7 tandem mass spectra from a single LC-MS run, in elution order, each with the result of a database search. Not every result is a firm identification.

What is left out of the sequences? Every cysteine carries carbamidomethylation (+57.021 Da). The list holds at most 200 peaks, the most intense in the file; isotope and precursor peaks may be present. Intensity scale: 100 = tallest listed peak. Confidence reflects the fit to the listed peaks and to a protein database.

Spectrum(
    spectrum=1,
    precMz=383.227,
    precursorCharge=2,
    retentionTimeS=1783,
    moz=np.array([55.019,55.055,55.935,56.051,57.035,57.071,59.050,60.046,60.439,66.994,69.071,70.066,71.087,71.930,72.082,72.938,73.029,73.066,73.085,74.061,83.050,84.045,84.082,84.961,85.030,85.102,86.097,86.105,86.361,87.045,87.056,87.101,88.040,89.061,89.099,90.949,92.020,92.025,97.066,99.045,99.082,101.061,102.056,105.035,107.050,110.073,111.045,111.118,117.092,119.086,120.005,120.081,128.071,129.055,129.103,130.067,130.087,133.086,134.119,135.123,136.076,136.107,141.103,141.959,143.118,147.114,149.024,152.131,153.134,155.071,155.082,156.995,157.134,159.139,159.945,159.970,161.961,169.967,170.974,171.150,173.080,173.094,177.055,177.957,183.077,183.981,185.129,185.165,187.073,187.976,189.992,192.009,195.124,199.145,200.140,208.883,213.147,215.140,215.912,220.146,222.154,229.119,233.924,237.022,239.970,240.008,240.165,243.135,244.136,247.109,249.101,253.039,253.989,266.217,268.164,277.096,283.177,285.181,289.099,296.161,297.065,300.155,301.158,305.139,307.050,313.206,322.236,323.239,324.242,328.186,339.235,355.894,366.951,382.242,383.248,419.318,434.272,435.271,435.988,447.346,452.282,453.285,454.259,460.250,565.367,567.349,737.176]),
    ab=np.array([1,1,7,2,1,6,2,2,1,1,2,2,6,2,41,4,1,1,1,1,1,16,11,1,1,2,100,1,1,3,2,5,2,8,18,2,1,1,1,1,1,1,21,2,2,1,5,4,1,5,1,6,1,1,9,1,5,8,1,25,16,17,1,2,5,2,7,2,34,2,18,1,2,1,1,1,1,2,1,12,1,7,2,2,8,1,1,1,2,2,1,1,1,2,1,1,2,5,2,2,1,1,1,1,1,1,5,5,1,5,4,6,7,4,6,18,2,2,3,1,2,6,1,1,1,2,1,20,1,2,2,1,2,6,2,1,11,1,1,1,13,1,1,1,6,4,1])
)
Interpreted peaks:
| m/z | ion |
|---|---|
| 153.134 | y1 +K[Label:13C(6)] |
| 240.165 | y2 +S |
| 339.235 | y3 +V |
| 454.259 | y4 +D |
| 215.140 | b2 +TL |
| 135.123 | y1-H2O |
| 136.107 | y1-NH3 |
| 222.154 | y2-H2O |
| 74.061 | a1 |
| 60.046 | immonium S |
| 70.066 | immonium P |
| 72.082 | immonium V |
| 86.097 | immonium L/I |
| 88.040 | immonium D |
ID: TLPDVSK[Label:13C(6)] (confidence 70%); else other (confidence 30%)

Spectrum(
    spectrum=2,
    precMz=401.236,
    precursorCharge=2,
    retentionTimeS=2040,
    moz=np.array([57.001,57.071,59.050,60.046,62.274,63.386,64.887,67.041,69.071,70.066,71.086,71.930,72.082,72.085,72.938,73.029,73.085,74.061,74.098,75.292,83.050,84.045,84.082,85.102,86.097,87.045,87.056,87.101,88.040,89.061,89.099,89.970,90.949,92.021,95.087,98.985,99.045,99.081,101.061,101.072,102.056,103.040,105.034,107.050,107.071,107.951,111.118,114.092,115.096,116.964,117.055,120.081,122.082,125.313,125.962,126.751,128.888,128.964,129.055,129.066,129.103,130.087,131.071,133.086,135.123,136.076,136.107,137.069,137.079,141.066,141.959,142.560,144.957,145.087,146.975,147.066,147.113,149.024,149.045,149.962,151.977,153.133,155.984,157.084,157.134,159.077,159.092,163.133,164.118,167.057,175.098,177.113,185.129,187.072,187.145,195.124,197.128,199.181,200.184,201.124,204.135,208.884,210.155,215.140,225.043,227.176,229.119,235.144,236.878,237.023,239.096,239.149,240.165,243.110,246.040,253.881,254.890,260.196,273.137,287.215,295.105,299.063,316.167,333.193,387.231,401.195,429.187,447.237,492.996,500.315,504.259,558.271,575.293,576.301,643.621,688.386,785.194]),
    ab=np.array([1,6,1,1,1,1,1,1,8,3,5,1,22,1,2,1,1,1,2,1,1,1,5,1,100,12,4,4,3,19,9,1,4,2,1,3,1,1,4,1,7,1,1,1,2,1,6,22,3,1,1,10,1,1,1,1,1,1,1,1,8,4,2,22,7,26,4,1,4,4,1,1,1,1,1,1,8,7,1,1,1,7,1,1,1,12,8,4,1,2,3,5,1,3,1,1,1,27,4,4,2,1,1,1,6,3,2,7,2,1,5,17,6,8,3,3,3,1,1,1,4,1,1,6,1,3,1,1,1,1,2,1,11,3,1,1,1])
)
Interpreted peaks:
| m/z | ion |
|---|---|
| 153.133 | y1 +K[Label:13C(6)] |
| 240.165 | y2 +S |
| 387.231 | y3 +F |
| 575.293 | y5 +MG |
| 688.386 | y6 +I |
| 227.176 | b2 +II |
| 135.123 | y1-H2O |
| 136.107 | y1-NH3 |
| 558.271 | y5-NH3 |
| 199.181 | a2 |
| 60.046 | immonium S |
| 86.097 | immonium L/I |
| 120.081 | immonium F |
| 87.101 | immonium L/I M+1 |
| 200.184 | a2 M+1 |
| 576.301 | y5 M+1 |
ID: IIMGFSK[Label:13C(6)] (confidence 35%); else other (confidence 65%)

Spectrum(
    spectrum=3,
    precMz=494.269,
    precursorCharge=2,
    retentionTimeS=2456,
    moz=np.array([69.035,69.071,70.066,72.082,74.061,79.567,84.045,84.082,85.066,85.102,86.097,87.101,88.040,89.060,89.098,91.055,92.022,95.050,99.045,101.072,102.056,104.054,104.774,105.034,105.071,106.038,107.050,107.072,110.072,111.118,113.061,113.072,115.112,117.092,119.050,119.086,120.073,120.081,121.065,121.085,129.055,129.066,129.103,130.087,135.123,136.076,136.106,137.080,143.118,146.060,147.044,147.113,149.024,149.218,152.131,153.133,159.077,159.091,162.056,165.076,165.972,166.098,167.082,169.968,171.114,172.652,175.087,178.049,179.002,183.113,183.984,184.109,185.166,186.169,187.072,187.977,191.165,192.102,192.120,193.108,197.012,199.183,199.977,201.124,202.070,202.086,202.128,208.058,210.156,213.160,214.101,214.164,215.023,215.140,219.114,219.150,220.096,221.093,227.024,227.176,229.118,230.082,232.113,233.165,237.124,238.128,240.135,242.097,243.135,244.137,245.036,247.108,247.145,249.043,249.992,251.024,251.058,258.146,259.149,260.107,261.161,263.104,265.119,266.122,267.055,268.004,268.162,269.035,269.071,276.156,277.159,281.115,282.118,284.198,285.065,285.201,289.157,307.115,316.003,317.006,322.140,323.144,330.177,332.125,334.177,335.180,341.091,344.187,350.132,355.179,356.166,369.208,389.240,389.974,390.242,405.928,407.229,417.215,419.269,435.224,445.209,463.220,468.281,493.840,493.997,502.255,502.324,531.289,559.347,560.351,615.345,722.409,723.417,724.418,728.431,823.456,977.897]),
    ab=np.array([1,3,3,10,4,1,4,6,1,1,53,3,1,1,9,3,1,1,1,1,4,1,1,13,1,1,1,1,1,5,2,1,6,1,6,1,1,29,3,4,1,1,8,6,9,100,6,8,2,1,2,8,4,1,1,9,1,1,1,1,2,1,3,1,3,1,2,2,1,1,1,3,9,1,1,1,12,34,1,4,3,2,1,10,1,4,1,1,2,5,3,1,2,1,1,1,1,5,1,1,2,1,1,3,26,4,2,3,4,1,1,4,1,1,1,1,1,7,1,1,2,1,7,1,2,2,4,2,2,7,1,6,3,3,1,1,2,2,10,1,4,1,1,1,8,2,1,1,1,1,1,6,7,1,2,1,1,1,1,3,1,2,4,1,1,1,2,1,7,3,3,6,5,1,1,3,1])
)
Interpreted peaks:
| m/z | ion |
|---|---|
| 153.133 | y1 +K[Label:13C(6)] |
| 268.162 | y2 +D |
| 369.208 | y3 +T |
| 468.281 | y4 +V |
| 615.345 | y5 +F |
| 728.431 | y6 +I |
| 260.107 | b2 +QM |
| 135.123 | y1-H2O |
| 136.106 | y1-NH3 |
| 242.097 | b2-H2O |
| 355.179 | b3-H2O |
| 356.166 | b3-NH3 |
| 502.255 | b4-H2O |
| 101.072 | a1 |
| 232.113 | a2 |
| 463.220 | internal FVTD |
| 72.082 | immonium V |
| 74.061 | immonium T |
| 84.045 | immonium Q-NH3 |
| 86.097 | immonium L/I |
| 88.040 | immonium D |
| 104.054 | immonium M |
| 120.081 | immonium F |
| 87.101 | immonium L/I M+1 |
| 121.085 | immonium F M+1 |
ID: QMIFVTDK[Label:13C(6)] (confidence 90%)
Molecular formula: C38[13C]6H72N10O13S; Explained intensity: 23%; Species: Mus musculus; Order not fixed by the main ion series: Q1-M2

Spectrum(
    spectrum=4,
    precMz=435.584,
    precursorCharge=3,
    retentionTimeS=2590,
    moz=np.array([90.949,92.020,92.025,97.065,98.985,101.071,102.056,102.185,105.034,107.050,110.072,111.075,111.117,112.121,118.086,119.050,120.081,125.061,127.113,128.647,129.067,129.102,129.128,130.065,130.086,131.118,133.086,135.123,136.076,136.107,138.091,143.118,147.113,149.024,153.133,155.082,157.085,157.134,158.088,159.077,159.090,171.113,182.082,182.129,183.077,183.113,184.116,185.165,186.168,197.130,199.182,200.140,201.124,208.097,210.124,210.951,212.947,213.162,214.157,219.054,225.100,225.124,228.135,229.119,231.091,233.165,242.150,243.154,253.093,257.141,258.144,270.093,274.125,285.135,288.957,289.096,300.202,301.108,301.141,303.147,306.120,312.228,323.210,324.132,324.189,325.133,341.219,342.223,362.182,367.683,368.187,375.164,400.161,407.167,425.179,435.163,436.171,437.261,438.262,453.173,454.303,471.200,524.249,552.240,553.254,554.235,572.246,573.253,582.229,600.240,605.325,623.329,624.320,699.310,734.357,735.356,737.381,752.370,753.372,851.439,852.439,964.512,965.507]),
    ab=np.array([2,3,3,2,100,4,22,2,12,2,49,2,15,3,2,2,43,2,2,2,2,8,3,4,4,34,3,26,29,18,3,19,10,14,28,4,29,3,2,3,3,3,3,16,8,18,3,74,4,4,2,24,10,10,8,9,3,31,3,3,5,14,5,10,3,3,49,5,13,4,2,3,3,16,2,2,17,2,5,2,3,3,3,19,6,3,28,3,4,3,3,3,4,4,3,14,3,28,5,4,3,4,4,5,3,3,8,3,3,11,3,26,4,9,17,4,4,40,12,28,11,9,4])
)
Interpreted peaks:
| m/z | ion |
|---|---|
| 153.133 | y1 +K[Label:13C(6)] |
| 300.202 | y2 +F |
| 437.261 | y3 +H |
| 623.329 | y5 +AD |
| 752.370 | y6 +E |
| 851.439 | y7 +V |
| 242.150 | b2 +IQ |
| 341.219 | b3 +V |
| 454.303 | b4 +L |
| 135.123 | y1-H2O |
| 136.107 | y1-NH3 |
| 734.357 | y6-H2O |
| 367.683 | y6-H2O++ |
| 225.124 | b2-NH3 |
| 323.210 | b3-H2O |
| 324.189 | b3-NH3 |
| 214.157 | a2 |
| 312.228 | internal VLV |
| 324.132 | internal ADH |
| 400.161 | internal DHF |
| 453.173 | internal EADH |
| 471.200 | internal ADHF |
| 101.071 | immonium Q |
| 102.056 | immonium E |
| 110.072 | immonium H |
| 120.081 | immonium F |
| 111.075 | immonium H M+1 |
| 243.154 | b2 M+1 |
| 325.133 | internal ADH M+1 |
| 342.223 | b3 M+1 |
| 368.187 | y6-H2O++ M+1 |
| 438.262 | y3 M+1 |
| 735.356 | y6-H2O M+1 |
| 753.372 | y6 M+1 |
| 852.439 | y7 M+1 |
ID: IQVLVEADHFK[Label:13C(6)] (confidence 99%)
Molecular formula: C54[13C]6H95N15O17; Explained intensity: 42%; Species: Mus musculus; Order not fixed by the main ion series: I1-Q2, A7-D8

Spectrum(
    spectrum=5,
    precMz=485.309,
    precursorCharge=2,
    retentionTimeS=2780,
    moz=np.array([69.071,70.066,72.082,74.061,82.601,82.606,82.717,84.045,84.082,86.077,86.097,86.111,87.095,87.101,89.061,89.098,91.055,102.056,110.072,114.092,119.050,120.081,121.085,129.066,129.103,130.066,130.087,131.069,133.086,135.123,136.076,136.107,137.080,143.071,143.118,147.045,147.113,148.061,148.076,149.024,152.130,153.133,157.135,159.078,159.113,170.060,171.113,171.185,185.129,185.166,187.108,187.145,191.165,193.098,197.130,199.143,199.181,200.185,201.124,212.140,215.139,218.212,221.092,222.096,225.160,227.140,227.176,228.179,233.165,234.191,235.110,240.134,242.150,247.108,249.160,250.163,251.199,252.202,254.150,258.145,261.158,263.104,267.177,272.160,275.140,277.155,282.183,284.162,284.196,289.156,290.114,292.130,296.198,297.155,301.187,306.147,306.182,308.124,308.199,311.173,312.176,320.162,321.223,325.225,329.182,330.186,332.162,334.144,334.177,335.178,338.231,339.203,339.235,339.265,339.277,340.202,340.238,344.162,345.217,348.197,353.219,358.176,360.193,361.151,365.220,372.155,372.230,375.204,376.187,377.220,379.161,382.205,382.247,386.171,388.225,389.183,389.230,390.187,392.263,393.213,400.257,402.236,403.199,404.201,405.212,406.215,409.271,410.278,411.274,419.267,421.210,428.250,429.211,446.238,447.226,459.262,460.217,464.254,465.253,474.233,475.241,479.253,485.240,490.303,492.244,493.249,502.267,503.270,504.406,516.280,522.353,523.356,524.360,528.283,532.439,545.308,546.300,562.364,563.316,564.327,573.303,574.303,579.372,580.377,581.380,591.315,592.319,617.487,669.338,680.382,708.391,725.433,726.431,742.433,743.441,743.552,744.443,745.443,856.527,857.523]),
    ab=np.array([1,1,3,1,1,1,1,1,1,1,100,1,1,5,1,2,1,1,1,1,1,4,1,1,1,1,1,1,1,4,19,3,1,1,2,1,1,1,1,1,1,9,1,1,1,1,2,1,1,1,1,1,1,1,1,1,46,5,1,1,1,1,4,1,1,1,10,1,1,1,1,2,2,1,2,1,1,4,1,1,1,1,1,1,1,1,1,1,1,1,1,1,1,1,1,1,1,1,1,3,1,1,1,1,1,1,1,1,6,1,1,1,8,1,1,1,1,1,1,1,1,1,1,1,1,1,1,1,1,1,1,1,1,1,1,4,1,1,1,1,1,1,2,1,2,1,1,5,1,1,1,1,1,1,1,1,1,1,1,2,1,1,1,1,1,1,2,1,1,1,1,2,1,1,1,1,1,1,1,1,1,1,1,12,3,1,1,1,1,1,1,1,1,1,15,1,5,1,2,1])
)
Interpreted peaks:
| m/z | ion |
|---|---|
| 153.133 | y1 +K[Label:13C(6)] |
| 252.202 | y2 +V |
| 339.235 | y3 +S |
| 523.356 | y5 +LA |
| 580.377 | y6 +G |
| 743.441 | y7 +Y |
| 856.527 | y8 +L |
| 227.176 | b2 +LL |
| 135.123 | y1-H2O |
| 136.107 | y1-NH3 |
| 234.191 | y2-H2O |
| 321.223 | y3-H2O |
| 392.263 | y4-H2O |
| 562.364 | y6-H2O |
| 282.183 | y6-NH3++ |
| 725.433 | y7-H2O |
| 199.181 | a2 |
| 143.118 | internal GL-CO |
| 157.135 | internal LA-CO |
| 159.078 | internal AS |
| 159.113 | internal SV-CO |
| 171.113 | internal GL |
| 185.129 | internal LA |
| 187.108 | internal SV |
| 193.098 | internal YG-CO |
| 221.092 | internal YG |
| 240.134 | internal ASV-H2O |
| 242.150 | internal GLA |
| 249.160 | internal LY-CO |
| 254.150 | internal LAS-H2O |
| 258.145 | internal ASV |
| 272.160 | internal LAS |
| 277.155 | internal LY |
| 329.182 | internal GLAS |
| 334.177 | internal LYG |
| 405.212 | internal YGLA |
| 72.082 | immonium V |
| 86.097 | immonium L/I |
| 136.076 | immonium Y |
| 87.101 | immonium L/I M+1 |
| 137.080 | immonium Y M+1 |
| 200.185 | a2 M+1 |
| 222.096 | internal YG M+1 |
| 228.179 | b2 M+1 |
| 250.163 | internal LY-CO M+1 |
| 330.186 | internal GLAS M+1 |
| 335.178 | internal LYG M+1 |
| 406.215 | internal YGLA M+1 |
| 524.360 | y5 M+1 |
| 581.380 | y6 M+1 |
| 726.431 | y7-H2O M+1 |
| 744.443 | y7 M+1 |
| 745.443 | y7 M+2 |
| 857.523 | y8 M+1 |
ID: LLYGLASVK[Label:13C(6)] (confidence 99%)
Molecular formula: C40[13C]6H78N10O12; Explained intensity: 79%; Species: Mus musculus; Order not fixed by the main ion series: L5-A6

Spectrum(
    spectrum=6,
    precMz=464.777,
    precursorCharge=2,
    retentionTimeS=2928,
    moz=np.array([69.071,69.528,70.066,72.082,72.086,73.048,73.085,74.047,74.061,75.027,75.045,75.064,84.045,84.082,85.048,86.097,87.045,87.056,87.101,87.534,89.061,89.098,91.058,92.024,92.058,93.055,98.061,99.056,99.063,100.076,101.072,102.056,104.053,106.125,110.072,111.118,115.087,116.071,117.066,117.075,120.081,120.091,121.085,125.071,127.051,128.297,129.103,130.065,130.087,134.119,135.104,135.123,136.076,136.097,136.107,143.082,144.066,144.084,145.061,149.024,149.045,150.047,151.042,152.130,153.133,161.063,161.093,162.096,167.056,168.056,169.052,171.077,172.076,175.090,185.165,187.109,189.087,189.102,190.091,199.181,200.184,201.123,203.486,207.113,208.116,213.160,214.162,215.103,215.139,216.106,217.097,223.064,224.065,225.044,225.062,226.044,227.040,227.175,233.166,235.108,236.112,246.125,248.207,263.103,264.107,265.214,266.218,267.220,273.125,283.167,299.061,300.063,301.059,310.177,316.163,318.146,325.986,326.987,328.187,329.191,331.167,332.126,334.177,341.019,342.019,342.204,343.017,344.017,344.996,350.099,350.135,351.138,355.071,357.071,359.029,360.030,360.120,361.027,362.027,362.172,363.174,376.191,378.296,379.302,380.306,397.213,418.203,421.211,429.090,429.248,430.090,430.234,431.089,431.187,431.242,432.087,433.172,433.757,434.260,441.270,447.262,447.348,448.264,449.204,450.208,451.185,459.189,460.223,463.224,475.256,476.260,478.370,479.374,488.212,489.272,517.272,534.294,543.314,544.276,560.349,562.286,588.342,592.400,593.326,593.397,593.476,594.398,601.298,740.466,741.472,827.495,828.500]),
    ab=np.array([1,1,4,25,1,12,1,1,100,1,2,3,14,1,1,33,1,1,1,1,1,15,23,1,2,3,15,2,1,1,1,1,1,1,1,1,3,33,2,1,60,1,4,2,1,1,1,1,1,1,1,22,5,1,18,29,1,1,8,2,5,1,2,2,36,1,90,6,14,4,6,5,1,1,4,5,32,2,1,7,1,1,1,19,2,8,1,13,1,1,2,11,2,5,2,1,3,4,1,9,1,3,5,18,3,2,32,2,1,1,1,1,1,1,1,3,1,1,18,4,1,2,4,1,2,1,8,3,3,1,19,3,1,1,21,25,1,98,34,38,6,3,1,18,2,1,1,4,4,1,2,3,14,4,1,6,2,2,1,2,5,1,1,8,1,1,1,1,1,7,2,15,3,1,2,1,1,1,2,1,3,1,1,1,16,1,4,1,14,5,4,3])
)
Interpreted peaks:
| m/z | ion |
|---|---|
| 153.133 | y1 +K[Label:13C(6)] |
| 266.218 | y2 +I |
| 740.466 | y6 |
| 827.495 | y7 +S |
| 189.087 | b2 +TS |
| 135.123 | y1-H2O |
| 136.107 | y1-NH3 |
| 248.207 | y2-H2O |
| 171.077 | b2-H2O |
| 74.061 | a1 |
| 161.093 | a2 |
| 328.187 | internal VDI |
| 376.191 | internal DIF |
| 475.256 | internal VDIF |
| 489.272 | internal DIFI |
| 72.082 | immonium V |
| 86.097 | immonium L/I |
| 120.081 | immonium F |
| 73.085 | immonium V M+1 |
| 75.064 | a1 M+1 |
| 87.101 | immonium L/I M+1 |
| 121.085 | immonium F M+1 |
| 162.096 | a2 M+1 |
| 190.091 | b2 M+1 |
| 267.220 | y2 M+1 |
| 329.191 | internal VDI M+1 |
| 476.260 | internal VDIF M+1 |
| 741.472 | y6 M+1 |
| 828.500 | y7 M+1 |
ID: TSVDIFIK[Label:13C(6)] (confidence 95%)
Molecular formula: C37[13C]6H71N9O13; Explained intensity: 41%; Species: Mus musculus; Order not fixed by the main ion series: V3-F6

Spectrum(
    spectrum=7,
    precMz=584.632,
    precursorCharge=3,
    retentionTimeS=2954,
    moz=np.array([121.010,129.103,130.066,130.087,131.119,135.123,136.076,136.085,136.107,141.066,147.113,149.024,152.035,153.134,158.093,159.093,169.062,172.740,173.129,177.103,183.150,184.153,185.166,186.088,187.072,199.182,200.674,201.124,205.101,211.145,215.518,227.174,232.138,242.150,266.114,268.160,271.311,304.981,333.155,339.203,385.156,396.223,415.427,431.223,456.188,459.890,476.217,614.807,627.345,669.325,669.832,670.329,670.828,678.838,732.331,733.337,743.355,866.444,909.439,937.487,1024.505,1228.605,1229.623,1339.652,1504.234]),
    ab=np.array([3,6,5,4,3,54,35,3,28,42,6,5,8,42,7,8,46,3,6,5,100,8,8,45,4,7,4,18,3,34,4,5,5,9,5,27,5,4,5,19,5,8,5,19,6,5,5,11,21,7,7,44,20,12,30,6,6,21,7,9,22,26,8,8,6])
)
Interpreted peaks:
| m/z | ion |
|---|---|
| 153.134 | y1 +K[Label:13C(6)] |
| 268.160 | y2 +D |
| 431.223 | y3 +Y |
| 732.331 | y5 +WD |
| 866.444 | y6 +K[Label:13C(6)] |
| 937.487 | y7 +A |
| 1024.505 | y8 +S |
| 1228.605 | y10 +GF |
| 614.807 | y10++ |
| 678.838 | y11++ +Q |
| 186.088 | b2 +AN |
| 396.223 | b4 +PI |
| 135.123 | y1-H2O |
| 136.107 | y1-NH3 |
| 1339.652 | y11-NH3 |
| 669.832 | y11-H2O++ |
| 670.329 | y11-NH3++ |
| 169.062 | b2-NH3 |
| 266.114 | b3-NH3 |
| 158.093 | a2 |
| 183.150 | internal PI-CO |
| 211.145 | internal PI |
| 242.150 | internal IQ |
| 333.155 | internal QGF |
| 339.203 | internal PIQ |
| 136.076 | immonium Y |
| 159.093 | immonium W |
| 184.153 | internal PI-CO M+1 |
| 670.828 | y11-NH3++ M+1 |
| 733.337 | y5 M+1 |
ID: ANPIQGFSAK[Label:13C(6)]WDYDK[Label:13C(6)] (confidence 99%)
Molecular formula: C68[13C]12H114N20O24; Explained intensity: 74%; Species: Mus musculus; Order not fixed by the main ion series: A1-N2, P3-I4, G6-F7, W11-D12

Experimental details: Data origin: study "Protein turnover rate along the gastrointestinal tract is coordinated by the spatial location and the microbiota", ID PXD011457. The sample was prepared from Mus musculus. The proteins were cleaved with trypsin. Fragmentation method: HCD.